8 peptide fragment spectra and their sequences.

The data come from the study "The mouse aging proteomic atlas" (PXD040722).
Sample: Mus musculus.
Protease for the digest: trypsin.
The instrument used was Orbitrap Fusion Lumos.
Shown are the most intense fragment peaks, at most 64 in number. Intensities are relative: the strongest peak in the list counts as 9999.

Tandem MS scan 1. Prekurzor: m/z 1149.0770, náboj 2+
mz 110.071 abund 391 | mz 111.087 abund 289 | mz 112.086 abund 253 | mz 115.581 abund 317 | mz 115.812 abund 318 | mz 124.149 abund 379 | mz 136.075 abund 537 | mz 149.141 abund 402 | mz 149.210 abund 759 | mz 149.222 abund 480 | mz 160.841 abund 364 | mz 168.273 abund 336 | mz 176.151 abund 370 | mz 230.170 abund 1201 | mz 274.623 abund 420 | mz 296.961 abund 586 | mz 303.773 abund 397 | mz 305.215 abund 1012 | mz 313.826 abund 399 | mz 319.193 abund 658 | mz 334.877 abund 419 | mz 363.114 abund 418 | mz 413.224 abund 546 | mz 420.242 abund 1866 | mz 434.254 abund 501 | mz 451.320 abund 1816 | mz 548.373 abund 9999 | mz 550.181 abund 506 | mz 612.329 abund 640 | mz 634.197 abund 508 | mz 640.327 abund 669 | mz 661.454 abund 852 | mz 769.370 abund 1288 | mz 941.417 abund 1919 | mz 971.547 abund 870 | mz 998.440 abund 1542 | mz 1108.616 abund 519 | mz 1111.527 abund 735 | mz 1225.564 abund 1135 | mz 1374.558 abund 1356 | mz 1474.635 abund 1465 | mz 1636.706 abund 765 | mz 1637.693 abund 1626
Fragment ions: 548.373 (y2); 941.417 (b6); 420.242 (b1); 451.320 (y1); 998.440 (b7); 1374.558 (b10); 769.370 (b4); 1225.564 (b9); 305.215 (tag ion); 661.454 (y3); 1636.706 (b12); 1111.527 (b8); 640.327 (b3); 612.329 (a3); 136.075 (immonium Y); 363.114 (NC[+45.9877]V internal)
First choice: [+304.2071]-DGYEGDGLNC[+45.9877]VYIPK[+304.2071] [90%]
Species: Mus musculus

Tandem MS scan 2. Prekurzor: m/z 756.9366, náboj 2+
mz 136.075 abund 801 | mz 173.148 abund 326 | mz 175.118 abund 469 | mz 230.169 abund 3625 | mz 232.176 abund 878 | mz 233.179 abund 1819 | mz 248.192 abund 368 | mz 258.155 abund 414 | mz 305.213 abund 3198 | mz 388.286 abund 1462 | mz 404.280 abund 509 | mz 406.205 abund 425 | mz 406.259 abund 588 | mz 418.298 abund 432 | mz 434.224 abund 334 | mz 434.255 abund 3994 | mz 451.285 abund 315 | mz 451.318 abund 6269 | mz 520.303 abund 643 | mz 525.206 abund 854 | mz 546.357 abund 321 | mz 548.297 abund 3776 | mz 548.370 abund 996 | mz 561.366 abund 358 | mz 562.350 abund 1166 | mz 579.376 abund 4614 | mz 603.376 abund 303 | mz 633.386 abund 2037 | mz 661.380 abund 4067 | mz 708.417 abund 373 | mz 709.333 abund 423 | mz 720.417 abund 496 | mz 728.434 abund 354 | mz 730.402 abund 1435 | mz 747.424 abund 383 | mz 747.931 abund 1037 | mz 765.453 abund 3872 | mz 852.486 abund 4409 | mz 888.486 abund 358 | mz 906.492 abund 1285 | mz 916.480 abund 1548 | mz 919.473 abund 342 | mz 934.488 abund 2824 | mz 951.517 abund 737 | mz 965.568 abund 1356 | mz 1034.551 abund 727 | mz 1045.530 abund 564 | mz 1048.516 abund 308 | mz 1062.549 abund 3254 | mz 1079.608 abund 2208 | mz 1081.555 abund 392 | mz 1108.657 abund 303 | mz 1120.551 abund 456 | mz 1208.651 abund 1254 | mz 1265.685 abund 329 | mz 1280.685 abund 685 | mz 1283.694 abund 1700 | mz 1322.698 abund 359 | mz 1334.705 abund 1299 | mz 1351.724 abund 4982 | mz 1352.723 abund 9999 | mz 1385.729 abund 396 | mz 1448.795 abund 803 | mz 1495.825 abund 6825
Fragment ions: 451.318 (y1); 579.376 (y2); 852.486 (y4); 661.380 (b3); 434.255 (b1); 765.453 (y3); 548.297 (b2); 1062.549 (b6); 305.213 (tag ion); 934.488 (b5); 1079.608 (y6); 633.386 (a3); 916.480 (b5-H2O); 730.402 (b4-H2O); 965.568 (y5); 906.492 (a5); 562.350 (y2-NH3); 747.931 (prec-H2O(2+)); 1034.551 (a6); 520.303 (a2); 406.259 (a1); 1045.530 (b6-NH3); 561.366 (y2-H2O)
First choice: [TMTpro]-ENLSWQK[TMTpro] [99%]
Modifications: a TMTpro tag on the N-terminus and a TMTpro tag on K7
Molecular formula: C56[13C]14H111N13[15N]4O19
Bonds covered: 6 of 6
Species: Mus musculus

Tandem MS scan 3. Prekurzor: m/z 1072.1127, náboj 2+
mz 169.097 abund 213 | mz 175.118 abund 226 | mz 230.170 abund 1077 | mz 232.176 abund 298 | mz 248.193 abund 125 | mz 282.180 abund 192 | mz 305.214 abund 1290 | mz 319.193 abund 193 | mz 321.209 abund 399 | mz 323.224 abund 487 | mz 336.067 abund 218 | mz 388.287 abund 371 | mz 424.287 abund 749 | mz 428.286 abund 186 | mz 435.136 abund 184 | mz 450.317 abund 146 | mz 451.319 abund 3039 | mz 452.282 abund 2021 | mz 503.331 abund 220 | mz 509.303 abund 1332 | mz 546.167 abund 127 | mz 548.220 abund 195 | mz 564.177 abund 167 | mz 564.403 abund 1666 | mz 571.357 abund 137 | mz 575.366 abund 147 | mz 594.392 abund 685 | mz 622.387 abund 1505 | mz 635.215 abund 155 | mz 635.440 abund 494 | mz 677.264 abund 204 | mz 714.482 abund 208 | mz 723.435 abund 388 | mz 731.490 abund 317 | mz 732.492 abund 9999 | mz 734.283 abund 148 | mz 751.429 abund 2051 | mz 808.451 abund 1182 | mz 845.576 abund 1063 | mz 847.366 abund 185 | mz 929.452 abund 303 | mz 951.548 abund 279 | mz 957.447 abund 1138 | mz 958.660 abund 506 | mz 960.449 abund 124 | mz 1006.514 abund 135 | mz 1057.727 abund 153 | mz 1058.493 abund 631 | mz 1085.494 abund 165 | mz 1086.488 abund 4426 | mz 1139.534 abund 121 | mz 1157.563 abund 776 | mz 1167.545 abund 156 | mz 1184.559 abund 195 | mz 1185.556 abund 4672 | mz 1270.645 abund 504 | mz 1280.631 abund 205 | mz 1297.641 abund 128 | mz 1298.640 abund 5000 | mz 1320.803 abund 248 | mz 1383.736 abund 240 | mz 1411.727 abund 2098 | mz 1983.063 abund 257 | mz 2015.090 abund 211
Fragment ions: 732.492 (y4); 1298.640 (b9); 1185.556 (b8); 1086.488 (b7); 451.319 (y1); 1411.727 (b10); 751.429 (b4); 452.282 (b1); 564.403 (y2); 622.387 (b3); 509.303 (b2); 305.214 (tag ion); 808.451 (b5); 957.447 (b6); 845.576 (y5); 1157.563 (a8); 424.287 (a1); 594.392 (a3); 1058.493 (a7); 958.660 (y6); 1270.645 (a9); 635.440 (y3); 723.435 (a4); 929.452 (a6); 1383.736 (a10); 336.067 (EGC[+45.9877] internal); 169.097 (PA internal); 714.482 (y4-H2O); 1280.631 (b9-H2O); 282.180 (IPA internal); 435.136 (GC[+45.9877]EV internal); 1167.545 (b8-H2O); 1057.727 (y7)
First choice: [+304.2071]-FGLEGC[+45.9877]EVLIPALK[+304.2071] [90%]
Species: Mus musculus

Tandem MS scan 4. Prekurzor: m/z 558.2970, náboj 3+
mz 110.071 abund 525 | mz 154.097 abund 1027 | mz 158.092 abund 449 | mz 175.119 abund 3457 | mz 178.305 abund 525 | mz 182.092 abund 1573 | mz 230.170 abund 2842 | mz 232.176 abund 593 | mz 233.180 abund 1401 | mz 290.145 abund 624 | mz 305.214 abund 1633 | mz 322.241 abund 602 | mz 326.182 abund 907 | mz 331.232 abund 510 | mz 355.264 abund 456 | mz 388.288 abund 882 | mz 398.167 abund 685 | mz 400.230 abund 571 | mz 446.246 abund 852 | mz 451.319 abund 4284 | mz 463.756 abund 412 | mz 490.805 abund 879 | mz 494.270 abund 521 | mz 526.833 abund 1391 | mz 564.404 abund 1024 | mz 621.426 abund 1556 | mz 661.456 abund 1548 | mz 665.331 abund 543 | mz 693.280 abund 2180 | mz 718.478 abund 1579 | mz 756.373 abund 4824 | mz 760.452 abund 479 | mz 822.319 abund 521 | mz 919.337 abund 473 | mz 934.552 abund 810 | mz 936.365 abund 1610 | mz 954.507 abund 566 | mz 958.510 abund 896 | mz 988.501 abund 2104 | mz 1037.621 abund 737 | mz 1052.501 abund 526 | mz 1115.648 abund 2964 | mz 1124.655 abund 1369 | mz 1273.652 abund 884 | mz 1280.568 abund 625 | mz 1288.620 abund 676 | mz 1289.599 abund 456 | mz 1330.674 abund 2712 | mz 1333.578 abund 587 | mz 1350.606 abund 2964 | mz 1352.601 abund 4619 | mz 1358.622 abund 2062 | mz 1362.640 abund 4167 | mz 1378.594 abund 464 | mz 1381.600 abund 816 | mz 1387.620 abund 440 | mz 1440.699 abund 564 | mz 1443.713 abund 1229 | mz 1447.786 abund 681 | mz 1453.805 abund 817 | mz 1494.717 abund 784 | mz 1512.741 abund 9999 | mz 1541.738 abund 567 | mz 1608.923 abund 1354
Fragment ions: 175.119 (y1); 1330.674 (b7); 693.280 (y7); 305.214 (tag ion); 936.365 (y9); 1124.655 (b5); 326.182 (y3-NH3); 1273.652 (b6); 490.805 (b3(2+)); 1037.621 (b4); 400.230 (y4); 822.319 (y8); 919.337 (y9-NH3); 158.092 (y1-NH3)
First choice: [+304.2071]-K[+304.2071]NEGSC[+45.9877]GPAR [90%]
Species: Mus musculus

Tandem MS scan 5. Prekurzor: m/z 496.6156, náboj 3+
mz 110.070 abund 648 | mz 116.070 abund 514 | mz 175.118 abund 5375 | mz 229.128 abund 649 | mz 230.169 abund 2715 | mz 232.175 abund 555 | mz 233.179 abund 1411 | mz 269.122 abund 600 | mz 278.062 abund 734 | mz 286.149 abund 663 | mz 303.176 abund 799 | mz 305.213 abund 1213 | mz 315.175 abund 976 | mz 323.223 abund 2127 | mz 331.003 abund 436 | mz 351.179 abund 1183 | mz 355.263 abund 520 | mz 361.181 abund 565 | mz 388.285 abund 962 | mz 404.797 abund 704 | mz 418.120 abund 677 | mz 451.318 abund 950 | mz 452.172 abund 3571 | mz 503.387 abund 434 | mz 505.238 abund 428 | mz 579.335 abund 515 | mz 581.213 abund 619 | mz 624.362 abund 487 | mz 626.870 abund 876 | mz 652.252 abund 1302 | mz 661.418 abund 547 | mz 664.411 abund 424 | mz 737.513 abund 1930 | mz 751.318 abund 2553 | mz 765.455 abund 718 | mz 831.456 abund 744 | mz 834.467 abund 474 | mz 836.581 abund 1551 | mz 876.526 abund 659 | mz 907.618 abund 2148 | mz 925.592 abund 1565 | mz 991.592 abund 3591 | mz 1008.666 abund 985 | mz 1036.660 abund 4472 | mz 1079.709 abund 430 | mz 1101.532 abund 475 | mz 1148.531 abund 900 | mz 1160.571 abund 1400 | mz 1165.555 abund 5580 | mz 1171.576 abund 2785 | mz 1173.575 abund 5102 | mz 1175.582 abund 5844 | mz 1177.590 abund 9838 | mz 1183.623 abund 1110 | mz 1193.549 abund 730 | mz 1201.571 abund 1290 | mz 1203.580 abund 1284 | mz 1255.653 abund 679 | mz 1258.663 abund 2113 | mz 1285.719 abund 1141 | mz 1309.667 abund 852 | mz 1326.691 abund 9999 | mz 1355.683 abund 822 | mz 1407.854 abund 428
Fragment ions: 175.118 (y1); 1036.660 (b4); 452.172 (y3); 751.318 (y6); 907.618 (b3); 737.513 (b1); 836.581 (b2); 652.252 (y5); 305.213 (tag ion); 1008.666 (a4); 303.176 (y2); 286.149 (y2-NH3); 581.213 (y4)
First choice: [+304.2071]-K[+304.2071]VAEC[+45.9877]QR [90%]
Species: Mus musculus

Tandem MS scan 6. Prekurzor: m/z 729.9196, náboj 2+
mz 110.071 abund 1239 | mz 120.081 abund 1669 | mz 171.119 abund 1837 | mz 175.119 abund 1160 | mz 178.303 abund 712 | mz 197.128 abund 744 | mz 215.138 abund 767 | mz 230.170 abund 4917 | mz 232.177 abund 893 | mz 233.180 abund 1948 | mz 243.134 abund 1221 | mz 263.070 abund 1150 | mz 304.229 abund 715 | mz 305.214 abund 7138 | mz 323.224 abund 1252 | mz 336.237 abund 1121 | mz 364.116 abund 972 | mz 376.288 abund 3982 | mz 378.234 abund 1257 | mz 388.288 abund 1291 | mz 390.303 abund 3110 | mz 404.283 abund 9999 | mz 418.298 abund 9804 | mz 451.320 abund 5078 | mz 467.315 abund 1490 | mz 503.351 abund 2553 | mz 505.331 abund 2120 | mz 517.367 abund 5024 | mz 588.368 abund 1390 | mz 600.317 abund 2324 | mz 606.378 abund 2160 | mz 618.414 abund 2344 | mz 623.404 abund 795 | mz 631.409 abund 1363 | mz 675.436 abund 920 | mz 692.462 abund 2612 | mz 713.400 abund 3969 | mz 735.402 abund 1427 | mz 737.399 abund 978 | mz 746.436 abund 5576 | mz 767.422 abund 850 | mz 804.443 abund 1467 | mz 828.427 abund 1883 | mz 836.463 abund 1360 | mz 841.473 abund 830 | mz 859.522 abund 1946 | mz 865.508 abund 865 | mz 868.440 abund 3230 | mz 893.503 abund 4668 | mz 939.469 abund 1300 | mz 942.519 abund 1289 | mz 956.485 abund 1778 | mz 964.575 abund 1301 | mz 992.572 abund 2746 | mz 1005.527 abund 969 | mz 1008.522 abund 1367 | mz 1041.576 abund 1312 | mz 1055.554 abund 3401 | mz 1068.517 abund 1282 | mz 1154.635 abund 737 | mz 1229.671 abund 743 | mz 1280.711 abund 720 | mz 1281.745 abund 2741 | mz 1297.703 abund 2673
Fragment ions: 404.283 (b1); 305.214 (tag ion); 746.436 (b4); 451.320 (y1); 376.288 (a1); 713.400 (y3); 1055.554 (y6); 503.351 (b2); 600.317 (y2); 859.522 (b5); 828.427 (y4); 956.485 (y5); 1008.522 (b6); 631.409 (b3)
First choice: [+304.2071]-VVQDLC[+45.9877]K[+304.2071] [90%]
Species: Mus musculus

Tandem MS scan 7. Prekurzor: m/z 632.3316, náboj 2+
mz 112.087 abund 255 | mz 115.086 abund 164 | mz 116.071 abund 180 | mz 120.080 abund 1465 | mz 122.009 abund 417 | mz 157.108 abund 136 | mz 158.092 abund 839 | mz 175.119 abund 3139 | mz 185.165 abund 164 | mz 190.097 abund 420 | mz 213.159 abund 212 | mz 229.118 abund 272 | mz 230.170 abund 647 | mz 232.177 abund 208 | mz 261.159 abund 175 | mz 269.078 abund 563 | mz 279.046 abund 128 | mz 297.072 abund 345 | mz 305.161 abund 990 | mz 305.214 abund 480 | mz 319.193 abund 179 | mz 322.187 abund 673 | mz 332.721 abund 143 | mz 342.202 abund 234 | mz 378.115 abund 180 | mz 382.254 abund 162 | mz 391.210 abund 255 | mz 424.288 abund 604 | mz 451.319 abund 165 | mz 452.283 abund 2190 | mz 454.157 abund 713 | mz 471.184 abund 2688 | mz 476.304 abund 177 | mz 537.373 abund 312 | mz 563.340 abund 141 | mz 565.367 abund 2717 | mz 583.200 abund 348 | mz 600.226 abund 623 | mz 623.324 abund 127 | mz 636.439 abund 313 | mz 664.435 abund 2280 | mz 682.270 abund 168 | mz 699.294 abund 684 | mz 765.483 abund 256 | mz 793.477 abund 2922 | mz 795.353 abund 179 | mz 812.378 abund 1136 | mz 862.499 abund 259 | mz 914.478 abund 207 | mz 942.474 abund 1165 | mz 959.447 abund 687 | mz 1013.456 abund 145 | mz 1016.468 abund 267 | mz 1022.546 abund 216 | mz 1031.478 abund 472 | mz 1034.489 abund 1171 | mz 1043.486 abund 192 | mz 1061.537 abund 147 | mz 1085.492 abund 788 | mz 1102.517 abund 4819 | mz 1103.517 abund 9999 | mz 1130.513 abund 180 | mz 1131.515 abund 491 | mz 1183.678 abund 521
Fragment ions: 175.119 (y1); 793.477 (b4); 565.367 (b2); 471.184 (y3); 664.435 (b3); 452.283 (b1); 120.080 (immonium F); 942.474 (b5); 812.378 (y6); 305.161 (y2-NH3); 158.092 (y1-NH3); 454.157 (y3-NH3); 699.294 (y5); 322.187 (y2); 600.226 (y4); 424.288 (a1); 269.078 (C[+45.9877]F-CO internal); 305.214 (tag ion); 583.200 (y4-NH3); 297.072 (C[+45.9877]F internal); 636.439 (a3); 537.373 (a2); 229.118 (VE internal); 765.483 (a4); 112.087 (immonium R-NH3); 342.202 (LVE internal); 213.159 (LV internal); 914.478 (a5); 378.115 (VEC[+45.9877] internal); 795.353 (y6-NH3); 682.270 (y5-NH3); 185.165 (LV-CO internal); 157.108 (y1-H2O); 279.046 (EC[+45.9877] internal); 623.324 (prec-H2O(2+))
First choice: [+304.2071]-FLVEC[+45.9877]FR [90%]
Species: Mus musculus

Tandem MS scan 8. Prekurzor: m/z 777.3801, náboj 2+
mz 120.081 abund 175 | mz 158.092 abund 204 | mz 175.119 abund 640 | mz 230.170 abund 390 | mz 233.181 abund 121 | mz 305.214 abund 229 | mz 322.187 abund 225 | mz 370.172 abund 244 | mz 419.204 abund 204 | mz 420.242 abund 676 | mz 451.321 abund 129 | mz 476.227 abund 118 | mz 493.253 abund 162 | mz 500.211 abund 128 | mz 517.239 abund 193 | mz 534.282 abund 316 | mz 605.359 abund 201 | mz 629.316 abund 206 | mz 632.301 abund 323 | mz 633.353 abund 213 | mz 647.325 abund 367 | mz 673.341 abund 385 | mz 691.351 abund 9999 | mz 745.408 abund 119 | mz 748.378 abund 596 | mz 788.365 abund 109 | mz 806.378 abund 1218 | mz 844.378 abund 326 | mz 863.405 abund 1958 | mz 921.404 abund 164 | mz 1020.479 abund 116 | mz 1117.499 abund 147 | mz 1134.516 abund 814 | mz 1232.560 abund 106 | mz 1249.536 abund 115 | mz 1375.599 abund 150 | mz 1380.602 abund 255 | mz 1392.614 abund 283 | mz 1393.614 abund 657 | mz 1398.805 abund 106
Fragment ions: 691.351 (y6); 863.405 (b5); 806.378 (y7); 1134.516 (y10); 420.242 (b1); 175.119 (y1); 748.378 (b4); 673.341 (y6-H2O); 534.282 (b2); 370.172 (PTGN internal); 305.214 (tag ion); 322.187 (y2); 633.353 (b3); 158.092 (y1-NH3); 419.204 (y3-NH3); 605.359 (a3); 517.239 (PTGNF internal); 120.081 (immonium F); 921.404 (y8); 493.253 (y4); 1117.499 (y10-NH3); 476.227 (y4-NH3); 1020.479 (y9); 788.365 (y7-H2O); 1232.560 (b9)
First choice: [TMTpro]-DNVDDPTGNFR [99%]
Modifications: a TMTpro tag on the N-terminus
Molecular formula: C59[13C]7H101N17[15N]2O24
Bonds covered: 8 of 10
Species: Mus musculus